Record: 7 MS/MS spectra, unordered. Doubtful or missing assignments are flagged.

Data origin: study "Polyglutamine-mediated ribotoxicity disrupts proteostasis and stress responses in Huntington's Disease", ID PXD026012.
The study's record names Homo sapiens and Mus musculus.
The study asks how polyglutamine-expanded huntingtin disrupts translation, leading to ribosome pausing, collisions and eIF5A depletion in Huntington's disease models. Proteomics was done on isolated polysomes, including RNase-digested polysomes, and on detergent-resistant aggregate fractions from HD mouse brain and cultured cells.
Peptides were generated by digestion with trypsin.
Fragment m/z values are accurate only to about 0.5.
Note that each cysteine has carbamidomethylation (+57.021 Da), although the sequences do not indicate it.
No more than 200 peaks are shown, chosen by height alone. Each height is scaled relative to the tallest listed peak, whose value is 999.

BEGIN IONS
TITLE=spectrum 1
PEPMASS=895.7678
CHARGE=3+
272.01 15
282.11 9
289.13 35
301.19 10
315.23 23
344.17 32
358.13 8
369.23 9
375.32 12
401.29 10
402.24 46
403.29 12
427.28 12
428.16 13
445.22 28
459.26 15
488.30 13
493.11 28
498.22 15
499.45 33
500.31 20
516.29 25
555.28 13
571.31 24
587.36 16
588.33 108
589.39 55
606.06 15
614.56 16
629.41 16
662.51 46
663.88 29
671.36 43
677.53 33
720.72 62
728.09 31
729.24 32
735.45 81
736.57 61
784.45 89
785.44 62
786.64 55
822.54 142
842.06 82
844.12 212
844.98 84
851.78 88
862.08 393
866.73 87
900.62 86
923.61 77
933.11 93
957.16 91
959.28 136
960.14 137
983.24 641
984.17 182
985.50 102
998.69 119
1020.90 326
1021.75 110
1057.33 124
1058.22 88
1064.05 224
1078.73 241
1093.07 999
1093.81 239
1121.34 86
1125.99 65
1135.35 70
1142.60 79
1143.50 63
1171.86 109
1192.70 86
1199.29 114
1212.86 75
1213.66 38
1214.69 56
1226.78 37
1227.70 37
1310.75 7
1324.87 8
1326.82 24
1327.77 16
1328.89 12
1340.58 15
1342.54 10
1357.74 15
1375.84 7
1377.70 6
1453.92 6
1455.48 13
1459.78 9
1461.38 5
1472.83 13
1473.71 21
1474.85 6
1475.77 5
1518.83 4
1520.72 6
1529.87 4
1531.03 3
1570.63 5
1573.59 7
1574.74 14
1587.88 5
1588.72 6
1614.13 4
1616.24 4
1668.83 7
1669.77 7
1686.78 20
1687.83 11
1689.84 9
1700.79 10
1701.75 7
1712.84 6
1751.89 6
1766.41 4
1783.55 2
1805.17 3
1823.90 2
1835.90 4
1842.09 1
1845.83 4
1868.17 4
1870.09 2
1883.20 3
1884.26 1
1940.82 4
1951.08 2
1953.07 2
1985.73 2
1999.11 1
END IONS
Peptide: (carb)-ATGATQQDANASSLLDIYSFWLNR
Probability correct: 85%
Matched peaks: 983.24 is b10-H2O+, 984.17 is b10-H2O+ 13C, 822.54 is y6+, 1057.33 is y18++, 1199.29 is b22++, 1171.86 is y20++, 588.33 is y4+, 985.50 is y7+, 1121.34 is y19++, 842.06 is b17-H2O++, 735.45 is y5+, 923.61 is b18-H2O++, 720.72 is y11++, 589.39 is y4+ 13C, 402.24 is y3+, 671.36 is b14-H2O++, 1226.78 is y22-H2O++, 289.13 is y2+, 344.17 is b4+, 728.09 is b15-H2O++, 663.88 is y10++, 445.22 is b5+, 1326.82 is y10+, 1327.77 is y10+ 13C, 403.29 is y3+ 13C

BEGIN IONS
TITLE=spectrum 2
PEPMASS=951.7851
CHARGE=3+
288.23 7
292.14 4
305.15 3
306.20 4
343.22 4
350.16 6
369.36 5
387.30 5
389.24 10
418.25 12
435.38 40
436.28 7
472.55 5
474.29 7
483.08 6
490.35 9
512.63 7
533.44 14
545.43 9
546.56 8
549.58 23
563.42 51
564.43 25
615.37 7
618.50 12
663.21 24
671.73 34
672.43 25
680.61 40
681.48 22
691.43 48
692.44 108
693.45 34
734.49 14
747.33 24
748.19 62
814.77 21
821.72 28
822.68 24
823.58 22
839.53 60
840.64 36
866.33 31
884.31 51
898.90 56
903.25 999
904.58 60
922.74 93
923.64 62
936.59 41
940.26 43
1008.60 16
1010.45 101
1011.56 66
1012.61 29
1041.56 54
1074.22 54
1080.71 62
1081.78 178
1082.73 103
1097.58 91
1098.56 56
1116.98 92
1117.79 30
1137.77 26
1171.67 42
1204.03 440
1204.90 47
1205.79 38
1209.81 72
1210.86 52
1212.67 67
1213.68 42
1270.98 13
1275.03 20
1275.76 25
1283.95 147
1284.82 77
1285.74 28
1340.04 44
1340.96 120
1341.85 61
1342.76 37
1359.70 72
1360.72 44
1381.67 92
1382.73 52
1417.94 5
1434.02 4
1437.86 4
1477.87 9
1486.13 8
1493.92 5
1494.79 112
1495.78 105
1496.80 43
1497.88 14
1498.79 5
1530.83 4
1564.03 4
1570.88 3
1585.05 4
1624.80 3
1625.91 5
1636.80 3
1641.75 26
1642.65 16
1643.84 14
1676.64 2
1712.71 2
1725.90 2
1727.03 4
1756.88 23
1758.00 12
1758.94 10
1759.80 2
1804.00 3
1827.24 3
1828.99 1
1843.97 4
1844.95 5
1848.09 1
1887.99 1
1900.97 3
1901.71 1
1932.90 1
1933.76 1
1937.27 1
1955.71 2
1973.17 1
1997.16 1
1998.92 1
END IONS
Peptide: (carb)-FNLDLTHPVEDGIFDSGNFEQFLR
Probability correct: 80%
Matched peaks: 1081.78 is b19++, 1283.95 is b22++, 1494.79 is b13+, 692.44 is y5+, 1495.78 is b13+ 13C, 1010.45 is y8+, 922.74 is b16++, 1381.67 is b12+, 1097.58 is y9+, 1359.70 is y11+, 1212.67 is y10+, 1011.56 is y8+ 13C, 1080.71 is b9+, 748.19 is b13++, 839.53 is y6+, 1098.56 is y9+ 13C, 1382.73 is b12+ 13C, 563.42 is y4+, 691.43 is b12++, 1360.72 is y11+ 13C, 1213.68 is y10+ 13C, 936.59 is y7-NH3+, 680.61 is y11++, 435.38 is y3+, 840.64 is y6+ 13C, 693.45 is y5+ 13C, 1641.75 is b14+, 564.43 is y4+ 13C, 747.33 is b6+, 549.58 is y9++, 1756.88 is b15+, 1642.65 is b14+ 13C, 1758.00 is b15+ 13C, 436.28 is y3+ 13C

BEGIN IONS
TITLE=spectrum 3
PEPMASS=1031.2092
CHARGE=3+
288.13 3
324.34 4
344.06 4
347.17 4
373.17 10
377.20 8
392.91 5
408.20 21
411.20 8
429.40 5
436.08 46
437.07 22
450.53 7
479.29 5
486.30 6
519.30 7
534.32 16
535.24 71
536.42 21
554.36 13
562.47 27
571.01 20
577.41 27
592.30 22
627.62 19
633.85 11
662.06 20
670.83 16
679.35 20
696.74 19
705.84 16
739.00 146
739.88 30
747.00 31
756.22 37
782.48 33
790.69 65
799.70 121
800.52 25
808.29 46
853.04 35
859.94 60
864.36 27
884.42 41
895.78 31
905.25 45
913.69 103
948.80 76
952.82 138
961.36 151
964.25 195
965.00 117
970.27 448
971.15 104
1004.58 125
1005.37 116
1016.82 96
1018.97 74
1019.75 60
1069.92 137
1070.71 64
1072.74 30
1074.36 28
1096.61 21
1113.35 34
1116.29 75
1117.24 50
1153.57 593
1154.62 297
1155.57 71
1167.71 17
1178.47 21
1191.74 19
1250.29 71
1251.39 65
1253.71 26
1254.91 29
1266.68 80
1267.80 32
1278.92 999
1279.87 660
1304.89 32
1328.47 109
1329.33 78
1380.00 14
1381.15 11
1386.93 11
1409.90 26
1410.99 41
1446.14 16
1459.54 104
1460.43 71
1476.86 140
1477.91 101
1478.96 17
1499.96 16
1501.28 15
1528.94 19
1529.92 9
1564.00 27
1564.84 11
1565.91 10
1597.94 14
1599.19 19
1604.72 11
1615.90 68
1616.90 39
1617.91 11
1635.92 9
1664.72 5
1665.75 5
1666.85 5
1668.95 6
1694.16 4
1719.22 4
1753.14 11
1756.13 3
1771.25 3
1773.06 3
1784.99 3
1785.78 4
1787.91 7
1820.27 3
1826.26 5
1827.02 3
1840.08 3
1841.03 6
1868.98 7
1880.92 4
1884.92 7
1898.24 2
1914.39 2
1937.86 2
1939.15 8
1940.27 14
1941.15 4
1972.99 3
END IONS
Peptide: (carb)-VKVIFHPEFLSSTSPLLPVDYEEFVR
Probability correct: 80%
Close rivals: VK(carb)VIFHPEFLSSTSPLLPVDYEEFVR 5%
Matched peaks (top candidate): 1153.57 is y9+, 970.27 is b17++, 1154.62 is y9+ 13C, 961.36 is b17-H2O++, 739.00 is y12++, 1476.86 is y12+, 1459.54 is b25++, 913.69 is b16++, 1477.91 is y12+ 13C, 1266.68 is y10+, 1615.90 is b14+, 1616.90 is b14+ 13C, 782.48 is y13++, 1267.80 is y10+ 13C, 1564.00 is y13+, 864.36 is b7+, 577.41 is y9++, 1253.71 is b10+, 1564.84 is y13+ 13C

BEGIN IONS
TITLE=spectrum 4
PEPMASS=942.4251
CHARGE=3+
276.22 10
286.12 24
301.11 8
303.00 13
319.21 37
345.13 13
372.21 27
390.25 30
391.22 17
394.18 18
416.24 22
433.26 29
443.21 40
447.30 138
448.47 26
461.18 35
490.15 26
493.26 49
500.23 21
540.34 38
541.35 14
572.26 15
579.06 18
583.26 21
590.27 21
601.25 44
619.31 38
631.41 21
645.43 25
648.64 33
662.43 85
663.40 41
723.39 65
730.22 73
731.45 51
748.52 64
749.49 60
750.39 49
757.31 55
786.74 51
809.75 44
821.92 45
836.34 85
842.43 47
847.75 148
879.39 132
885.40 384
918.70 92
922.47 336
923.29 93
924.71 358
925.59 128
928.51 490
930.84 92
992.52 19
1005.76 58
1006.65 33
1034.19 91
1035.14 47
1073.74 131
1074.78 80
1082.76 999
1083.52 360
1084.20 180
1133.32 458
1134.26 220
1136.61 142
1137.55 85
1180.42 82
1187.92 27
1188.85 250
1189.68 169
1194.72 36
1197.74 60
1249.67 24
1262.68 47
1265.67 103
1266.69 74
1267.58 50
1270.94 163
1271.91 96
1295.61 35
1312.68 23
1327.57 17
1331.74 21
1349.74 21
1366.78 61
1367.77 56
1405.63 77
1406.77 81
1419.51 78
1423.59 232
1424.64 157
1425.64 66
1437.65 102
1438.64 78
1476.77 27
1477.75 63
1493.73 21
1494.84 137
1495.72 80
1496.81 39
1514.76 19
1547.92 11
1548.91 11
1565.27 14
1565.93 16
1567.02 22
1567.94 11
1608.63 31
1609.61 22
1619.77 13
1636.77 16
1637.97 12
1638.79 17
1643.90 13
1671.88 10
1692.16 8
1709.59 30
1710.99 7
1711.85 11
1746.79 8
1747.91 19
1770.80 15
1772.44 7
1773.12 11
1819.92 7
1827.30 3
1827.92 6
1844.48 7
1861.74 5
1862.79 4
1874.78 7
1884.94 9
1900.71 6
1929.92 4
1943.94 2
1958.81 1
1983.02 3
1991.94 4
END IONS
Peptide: (carb)-ELFQTPGHTEESMTDDKITEVSCK
Probability correct: 80%
Matched peaks: 1082.76 is y19++, 1133.32 is y20++, 885.40 is y23+++, 922.47 is b16-H2O++, 1270.94 is y22++, 847.75 is y22+++, 1073.74 is y19-H2O++, 1034.19 is y18++, 662.43 is b5+, 836.34 is y7+, 723.39 is y6+, 1005.76 is y17++, 493.26 is y4+, 821.92 is y14++, 663.40 is b5+ 13C, 540.34 is y9++, 1194.72 is y10+, 433.26 is b3+, 286.12 is b2+, 1312.68 is b11+

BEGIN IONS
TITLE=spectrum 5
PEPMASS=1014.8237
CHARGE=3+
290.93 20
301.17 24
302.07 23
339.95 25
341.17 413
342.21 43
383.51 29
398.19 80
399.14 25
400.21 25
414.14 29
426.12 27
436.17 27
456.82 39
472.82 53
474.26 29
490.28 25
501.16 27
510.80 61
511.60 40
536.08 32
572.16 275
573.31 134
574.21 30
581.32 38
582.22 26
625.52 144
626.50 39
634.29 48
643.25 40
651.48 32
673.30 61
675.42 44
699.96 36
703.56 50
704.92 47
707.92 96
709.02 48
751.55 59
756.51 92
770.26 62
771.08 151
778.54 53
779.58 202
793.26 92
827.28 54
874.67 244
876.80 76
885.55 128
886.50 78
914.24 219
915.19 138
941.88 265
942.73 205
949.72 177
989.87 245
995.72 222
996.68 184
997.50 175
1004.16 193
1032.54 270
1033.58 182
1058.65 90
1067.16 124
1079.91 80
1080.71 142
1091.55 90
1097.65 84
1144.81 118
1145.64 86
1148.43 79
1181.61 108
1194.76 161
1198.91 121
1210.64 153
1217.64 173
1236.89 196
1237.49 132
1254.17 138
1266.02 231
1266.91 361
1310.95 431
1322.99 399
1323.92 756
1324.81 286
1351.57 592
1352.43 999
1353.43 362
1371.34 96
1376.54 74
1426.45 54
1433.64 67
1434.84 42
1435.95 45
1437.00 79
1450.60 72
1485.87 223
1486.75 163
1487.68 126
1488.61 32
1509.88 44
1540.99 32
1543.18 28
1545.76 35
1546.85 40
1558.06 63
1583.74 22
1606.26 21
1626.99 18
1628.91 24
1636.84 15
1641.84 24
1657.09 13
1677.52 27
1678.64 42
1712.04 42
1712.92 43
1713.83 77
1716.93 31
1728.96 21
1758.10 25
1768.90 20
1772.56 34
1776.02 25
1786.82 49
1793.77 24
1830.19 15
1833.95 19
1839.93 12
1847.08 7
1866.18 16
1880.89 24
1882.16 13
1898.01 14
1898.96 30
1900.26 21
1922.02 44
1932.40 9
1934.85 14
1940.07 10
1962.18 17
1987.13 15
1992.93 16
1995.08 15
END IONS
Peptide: (carb)-EGQDVPLKPDAEYPEWLFEMNLGPPK
Probability correct: 90%
Matched peaks: 1351.57 is b23++, 341.17 is y3+, 1322.99 is b22++, 1266.91 is b21++, 572.16 is b5+, 1032.54 is y9+, 1485.87 is b13+, 779.58 is y13++, 1033.58 is y9+ 13C, 949.72 is b16++, 1486.75 is b13+ 13C, 625.52 is y6+, 573.31 is b5+ 13C, 885.55 is y8+, 1067.16 is y18++, 756.51 is y7+, 398.19 is y4+, 1079.91 is b18++, 886.50 is y8+ 13C, 1435.95 is y25++, 626.50 is y6+ 13C, 399.14 is y4+ 13C, 1898.01 is b16+

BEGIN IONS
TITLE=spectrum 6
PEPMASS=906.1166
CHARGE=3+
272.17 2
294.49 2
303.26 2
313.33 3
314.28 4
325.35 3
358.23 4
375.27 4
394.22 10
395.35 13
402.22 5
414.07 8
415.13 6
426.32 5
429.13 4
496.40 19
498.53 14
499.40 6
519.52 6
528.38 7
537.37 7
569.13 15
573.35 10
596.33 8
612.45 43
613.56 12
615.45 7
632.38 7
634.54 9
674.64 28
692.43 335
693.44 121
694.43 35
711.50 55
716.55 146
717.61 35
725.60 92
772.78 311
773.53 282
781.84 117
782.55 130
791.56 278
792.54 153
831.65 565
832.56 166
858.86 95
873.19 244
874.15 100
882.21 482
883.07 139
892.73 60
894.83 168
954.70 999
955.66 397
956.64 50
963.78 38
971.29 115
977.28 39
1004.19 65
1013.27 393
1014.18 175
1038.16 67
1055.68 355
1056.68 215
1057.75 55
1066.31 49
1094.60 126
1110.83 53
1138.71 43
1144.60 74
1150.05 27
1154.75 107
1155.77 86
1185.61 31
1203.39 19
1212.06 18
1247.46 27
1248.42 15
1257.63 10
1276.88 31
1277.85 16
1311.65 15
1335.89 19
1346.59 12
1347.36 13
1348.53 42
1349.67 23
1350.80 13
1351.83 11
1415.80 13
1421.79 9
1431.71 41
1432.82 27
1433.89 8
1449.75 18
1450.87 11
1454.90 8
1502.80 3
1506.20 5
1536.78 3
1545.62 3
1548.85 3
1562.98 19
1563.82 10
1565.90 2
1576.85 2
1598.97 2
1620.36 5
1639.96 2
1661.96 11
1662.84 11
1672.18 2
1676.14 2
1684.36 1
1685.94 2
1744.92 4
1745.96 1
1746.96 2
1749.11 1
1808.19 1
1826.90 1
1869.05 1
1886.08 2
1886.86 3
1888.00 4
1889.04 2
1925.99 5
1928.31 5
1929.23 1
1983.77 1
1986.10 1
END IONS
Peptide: none found

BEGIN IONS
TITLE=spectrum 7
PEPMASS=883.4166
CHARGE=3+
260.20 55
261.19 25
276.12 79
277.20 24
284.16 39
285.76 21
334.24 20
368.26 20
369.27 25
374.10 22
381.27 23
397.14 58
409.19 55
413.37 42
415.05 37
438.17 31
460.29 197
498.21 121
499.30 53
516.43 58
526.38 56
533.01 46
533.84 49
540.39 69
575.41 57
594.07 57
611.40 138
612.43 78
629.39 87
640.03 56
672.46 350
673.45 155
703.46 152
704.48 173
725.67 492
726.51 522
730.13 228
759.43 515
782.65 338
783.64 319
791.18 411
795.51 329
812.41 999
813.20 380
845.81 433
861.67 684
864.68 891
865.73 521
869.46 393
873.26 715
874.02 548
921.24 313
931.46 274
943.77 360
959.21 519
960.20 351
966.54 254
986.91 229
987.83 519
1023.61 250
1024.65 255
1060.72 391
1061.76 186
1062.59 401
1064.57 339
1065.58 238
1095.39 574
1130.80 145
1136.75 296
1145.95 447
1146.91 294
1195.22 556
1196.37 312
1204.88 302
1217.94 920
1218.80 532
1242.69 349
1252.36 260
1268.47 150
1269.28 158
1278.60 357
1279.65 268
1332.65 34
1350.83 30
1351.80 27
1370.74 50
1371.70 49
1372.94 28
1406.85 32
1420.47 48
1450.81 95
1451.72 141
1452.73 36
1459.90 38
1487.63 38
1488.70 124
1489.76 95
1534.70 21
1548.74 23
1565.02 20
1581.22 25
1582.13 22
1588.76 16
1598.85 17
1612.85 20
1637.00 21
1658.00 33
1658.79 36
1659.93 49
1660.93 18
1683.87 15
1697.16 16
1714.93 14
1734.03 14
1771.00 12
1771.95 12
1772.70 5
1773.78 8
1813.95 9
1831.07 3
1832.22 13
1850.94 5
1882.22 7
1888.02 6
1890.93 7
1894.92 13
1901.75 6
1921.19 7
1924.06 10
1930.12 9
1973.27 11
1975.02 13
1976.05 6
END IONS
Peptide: ITSGPFEPDLYKSEMEVQDAELK with a sodium ion in place of a proton (+21.982 Da); the site is not settled
Probability correct: 90%
Matched peaks: 812.41 is y21+++, 1217.94 is y21++, 1095.39 is b19++, 1195.22 is b21++, 959.21 is y16++, 1145.95 is y19++, 845.81 is y22+++, 1062.59 is y9+, 1278.60 is y11+, 1242.69 is b11+ or b22-H2O++, 1136.75 is y19-H2O++, 931.46 is y8+, 1279.65 is y11+ 13C, 966.54 is b9+, 1023.61 is y17++, 460.29 is y4+, 703.46 is y6+, 1268.47 is y22++, 1130.80 is b20++, 260.20 is y2+, 1370.74 is b12+, 1371.70 is b12+ 13C, 284.16 is b3-H2O+, 1406.85 is y12+, 438.17 is b5-H2O+